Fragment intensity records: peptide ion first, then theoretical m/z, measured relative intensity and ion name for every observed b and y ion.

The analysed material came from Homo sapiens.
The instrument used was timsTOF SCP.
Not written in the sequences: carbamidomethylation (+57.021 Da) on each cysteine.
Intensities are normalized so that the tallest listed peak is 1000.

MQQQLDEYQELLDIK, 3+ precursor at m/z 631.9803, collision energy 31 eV
1265.626/429 [y10]
1150.599/151 [y9]
1036.440/365 [b8]
1021.556/381 [y8]
873.377/452 [b7]
858.493/309 [y7]
744.334/659 [b6]
730.435/667 [y6]
629.308/603 [b5]
601.392/905 [y5]
516.224/1000 [b4]
488.308/865 [y4]
429.750/770 [y7++]
388.165/397 [b3]
375.224/936 [y3]

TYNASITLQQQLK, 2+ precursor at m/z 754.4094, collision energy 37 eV
1243.700/445 [y11]
1129.658/500 [y10]
1058.620/226 [y9]
971.588/555 [y8]
858.504/1000 [y7]
757.457/315 [y6]
650.314/411 [b6]
644.373/514 [y5]
537.230/692 [b5]
516.314/712 [y4]
450.198/568 [b4]
379.161/671 [b3]
265.118/712 [b2]
260.197/993 [y2]

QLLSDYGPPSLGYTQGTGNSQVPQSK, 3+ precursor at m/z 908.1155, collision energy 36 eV
1102.549/655 [y11]
874.430/662 [b8]
777.378/806 [b7]
773.415/252 [y7]
720.356/1000 [b6]
459.256/690 [y4]
442.266/950 [b4]
242.150/942 [b2]

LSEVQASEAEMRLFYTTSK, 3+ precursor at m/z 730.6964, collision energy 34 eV
1038.999/731 [y18++]
995.483/613 [y17++]
930.962/1000 [y16++]
881.427/529 [y15++]
817.398/664 [y14++]
781.880/941 [y13++]
746.372/420 [y6]
738.364/370 [y12++]
628.330/378 [b6]
599.304/462 [y5]
557.293/605 [b5]
430.232/479 [y7++]
429.234/496 [b4]
330.166/807 [b3]
234.145/748 [y2]